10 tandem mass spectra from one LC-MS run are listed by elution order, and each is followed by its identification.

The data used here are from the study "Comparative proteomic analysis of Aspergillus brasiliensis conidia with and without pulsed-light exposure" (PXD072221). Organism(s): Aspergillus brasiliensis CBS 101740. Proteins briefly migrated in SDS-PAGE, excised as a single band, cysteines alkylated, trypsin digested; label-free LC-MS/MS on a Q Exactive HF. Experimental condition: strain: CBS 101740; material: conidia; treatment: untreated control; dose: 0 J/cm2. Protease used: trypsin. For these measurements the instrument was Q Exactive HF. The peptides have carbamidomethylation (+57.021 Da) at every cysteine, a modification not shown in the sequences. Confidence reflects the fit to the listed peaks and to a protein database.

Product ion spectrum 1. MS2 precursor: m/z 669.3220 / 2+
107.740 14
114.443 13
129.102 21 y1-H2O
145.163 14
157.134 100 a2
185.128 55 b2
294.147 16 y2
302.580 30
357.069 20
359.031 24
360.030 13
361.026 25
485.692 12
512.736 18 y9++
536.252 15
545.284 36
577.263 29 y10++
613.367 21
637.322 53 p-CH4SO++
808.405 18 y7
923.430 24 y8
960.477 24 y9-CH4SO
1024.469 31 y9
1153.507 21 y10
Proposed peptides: {"ALETDETRGAM(ox)K": "90%"}
Error: +0.1 ppm
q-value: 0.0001
From protein: FAD/NAD(P)-binding domain-containing protein (ASPBRDRAFT_56657, A0A1L9UDZ1)
Protein positions: 412-423
Stretches of unproven order: A1-L2, E6-A10, M11-K12

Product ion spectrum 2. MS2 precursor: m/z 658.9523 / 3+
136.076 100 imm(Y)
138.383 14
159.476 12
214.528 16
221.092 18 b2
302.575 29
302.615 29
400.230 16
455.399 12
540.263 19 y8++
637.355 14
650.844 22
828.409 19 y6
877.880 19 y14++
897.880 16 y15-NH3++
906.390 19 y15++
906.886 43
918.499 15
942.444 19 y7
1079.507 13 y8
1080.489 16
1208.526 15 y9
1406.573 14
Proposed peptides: {"YGGECSLEHNTCTYRK": "90%"}
Error: -0.5 ppm
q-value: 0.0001
From protein: Antifungal protein (ASPBRDRAFT_41941, A0A1L9UKQ3)
Protein positions: 25-40
Stretches of unproven order: G3-L7, T11-K16

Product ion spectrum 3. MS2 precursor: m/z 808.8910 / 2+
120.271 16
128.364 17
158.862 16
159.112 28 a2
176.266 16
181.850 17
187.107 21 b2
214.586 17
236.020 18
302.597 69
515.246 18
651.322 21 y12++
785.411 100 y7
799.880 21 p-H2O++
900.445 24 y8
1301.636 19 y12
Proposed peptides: {"SVESGEKDPIRSPSE": "90%"}
Error: -0.9 ppm
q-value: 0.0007
From protein: Cupin type-1 domain-containing protein (ASPBRDRAFT_132814, A0A1L9U9W3)
Protein positions: 443-457
Stretches of unproven order: S1-V2, S4-K7, P9-E15

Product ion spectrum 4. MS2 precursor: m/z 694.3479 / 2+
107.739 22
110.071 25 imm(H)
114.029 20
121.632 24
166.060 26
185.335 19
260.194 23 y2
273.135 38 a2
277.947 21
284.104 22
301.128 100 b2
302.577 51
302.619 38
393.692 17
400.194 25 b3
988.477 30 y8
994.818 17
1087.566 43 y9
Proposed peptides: {"YHVDVQEEQLK": "90%"}
Error: +2.4 ppm
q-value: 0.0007
From protein: Gfo/Idh/MocA-like oxidoreductase N-terminal domain-containing protein (ASPBRDRAFT_57958, A0A1L9UAE0)
Protein positions: 262-272
Stretches of unproven order: Y1-H2, D4-Q9, L10-K11

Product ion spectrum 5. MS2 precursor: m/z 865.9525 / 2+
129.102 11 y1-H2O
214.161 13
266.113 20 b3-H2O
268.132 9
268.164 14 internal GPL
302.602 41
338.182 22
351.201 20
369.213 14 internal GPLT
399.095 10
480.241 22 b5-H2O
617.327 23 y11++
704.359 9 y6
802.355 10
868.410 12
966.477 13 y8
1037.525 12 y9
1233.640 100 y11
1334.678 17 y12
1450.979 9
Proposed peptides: {"EGPLTPVAVYKDEQGK": "90%"}
Error: +1.0 ppm
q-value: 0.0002
From protein: Rieske domain-containing protein (ASPBRDRAFT_43625, A0A1L9UKJ0)
Protein positions: 459-474
Stretches of unproven order: E1-L4, P6-V7, V9-Y10, K11-K16

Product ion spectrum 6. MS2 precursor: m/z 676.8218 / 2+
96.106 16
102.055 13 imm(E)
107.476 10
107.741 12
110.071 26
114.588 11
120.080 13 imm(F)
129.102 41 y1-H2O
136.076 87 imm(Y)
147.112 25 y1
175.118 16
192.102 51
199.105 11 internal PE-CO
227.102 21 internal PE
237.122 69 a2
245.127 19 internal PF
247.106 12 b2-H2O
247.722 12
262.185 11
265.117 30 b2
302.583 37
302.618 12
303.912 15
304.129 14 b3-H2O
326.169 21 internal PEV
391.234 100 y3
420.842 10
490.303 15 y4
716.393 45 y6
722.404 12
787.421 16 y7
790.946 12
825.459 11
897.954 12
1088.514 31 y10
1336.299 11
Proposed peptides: {"YTGDEAPEVPFK": "99%"}
Error: -0.4 ppm
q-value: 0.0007
From protein: FAD-binding PCMH-type domain-containing protein (ASPBRDRAFT_46593, A0A1L9U9V7)
Protein positions: 274-285
Stretches of unproven order: Y1-T2, G3-E5, P7-E8, P10-F11

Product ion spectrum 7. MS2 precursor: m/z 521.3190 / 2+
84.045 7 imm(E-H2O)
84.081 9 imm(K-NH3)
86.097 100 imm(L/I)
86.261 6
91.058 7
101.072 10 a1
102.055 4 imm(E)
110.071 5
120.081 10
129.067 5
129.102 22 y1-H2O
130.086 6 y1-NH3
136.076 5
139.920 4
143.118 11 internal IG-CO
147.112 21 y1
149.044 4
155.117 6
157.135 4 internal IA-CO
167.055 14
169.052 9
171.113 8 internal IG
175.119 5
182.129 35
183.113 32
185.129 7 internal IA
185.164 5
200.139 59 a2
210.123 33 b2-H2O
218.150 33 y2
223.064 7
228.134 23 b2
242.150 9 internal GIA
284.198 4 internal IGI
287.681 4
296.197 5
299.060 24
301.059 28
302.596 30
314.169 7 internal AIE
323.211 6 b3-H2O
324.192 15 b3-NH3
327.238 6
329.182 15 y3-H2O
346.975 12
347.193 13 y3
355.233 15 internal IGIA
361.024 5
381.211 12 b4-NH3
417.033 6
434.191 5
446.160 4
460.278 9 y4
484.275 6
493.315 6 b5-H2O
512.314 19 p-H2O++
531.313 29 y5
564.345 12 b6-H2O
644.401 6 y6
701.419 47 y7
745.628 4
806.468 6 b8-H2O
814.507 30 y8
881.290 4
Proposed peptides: {"QVIGIAIEAK": "99%"}
Error: +0.4 ppm
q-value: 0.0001
From protein: 26S proteasome regulatory subunit RPN2 (ASPBRDRAFT_605661, A0A1L9UHK3)
Protein positions: 221-230
Stretches of unproven order: Q1-V2

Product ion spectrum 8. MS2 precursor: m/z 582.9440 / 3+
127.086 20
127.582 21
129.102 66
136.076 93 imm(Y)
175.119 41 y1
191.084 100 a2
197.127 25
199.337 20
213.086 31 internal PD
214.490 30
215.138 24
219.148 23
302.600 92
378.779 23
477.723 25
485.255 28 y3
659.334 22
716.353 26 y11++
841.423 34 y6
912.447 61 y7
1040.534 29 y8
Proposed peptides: {"M(ox)APDFEKANEIYFR": "90%"}
Error: +1.1 ppm
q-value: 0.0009
From protein: Uncharacterized protein (ASPBRDRAFT_51995, A0A1L9UXH1)
Protein positions: 185-198
Stretches of unproven order: M1-P3, D4-E6, N9-I11, Y12-F13

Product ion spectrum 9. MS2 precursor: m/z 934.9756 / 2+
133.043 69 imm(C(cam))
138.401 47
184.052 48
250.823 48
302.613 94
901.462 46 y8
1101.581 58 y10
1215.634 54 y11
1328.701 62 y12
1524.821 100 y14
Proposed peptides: {"SPCPVLNSLANHGYIAR": "90%"}
Error: +0.2 ppm
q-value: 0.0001
From protein: Heme haloperoxidase family profile domain-containing protein (ASPBRDRAFT_192007, A0A1L9UVW2)
Protein positions: 18-34
Stretches of unproven order: S1-C3, P4-V5, S8-L9, A10-R17

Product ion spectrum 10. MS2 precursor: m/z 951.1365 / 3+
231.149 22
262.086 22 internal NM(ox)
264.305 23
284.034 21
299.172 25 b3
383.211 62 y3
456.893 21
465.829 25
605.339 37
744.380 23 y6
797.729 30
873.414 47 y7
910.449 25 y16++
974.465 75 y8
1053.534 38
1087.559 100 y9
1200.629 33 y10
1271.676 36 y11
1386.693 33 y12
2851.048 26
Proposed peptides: {"ALNM(ox)TSLADVNTFADAILTEVFDHAR": "90%"}
Error: +0.7 ppm
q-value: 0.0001
From protein: Ankyrin repeat protein nuc-2 (ASPBRDRAFT_56070, A0A1L9UIL8)
Protein positions: 853-878
Stretches of unproven order: A1-N3, M4-V10, N11-A14, V21-D23, H24-R26